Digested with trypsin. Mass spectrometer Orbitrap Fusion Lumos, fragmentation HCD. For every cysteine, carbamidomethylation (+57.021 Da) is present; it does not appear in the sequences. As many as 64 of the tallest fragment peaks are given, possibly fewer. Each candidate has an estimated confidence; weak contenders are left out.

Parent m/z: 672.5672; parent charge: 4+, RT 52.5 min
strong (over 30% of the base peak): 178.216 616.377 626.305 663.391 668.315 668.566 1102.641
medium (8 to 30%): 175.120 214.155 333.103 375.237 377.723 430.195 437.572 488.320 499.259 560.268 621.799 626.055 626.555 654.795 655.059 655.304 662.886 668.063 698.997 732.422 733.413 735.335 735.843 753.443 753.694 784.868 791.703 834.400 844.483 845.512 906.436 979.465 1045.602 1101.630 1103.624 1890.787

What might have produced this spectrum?
ADKDYHFK[+114.0429]VDNDENEHQLSLR, good, 95%

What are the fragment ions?
  175.120 y1
  375.237 y3
  430.195 b4
  488.320 y4
  560.268 b8++
  616.377 y5
  626.055 y19++++
  626.305 y19++++ isotope
  626.555 y19++++ 2nd isotope
  668.063 precursor-H2O++++
  668.315 precursor-NH3++++
  668.566 precursor-NH3++++ isotope
  698.997 y16+++
  735.335 y12++
  735.843 y12++ isotope
  753.443 y6
  784.868 y13++
  791.703 y18+++
  834.400 y19+++
  979.465 y15++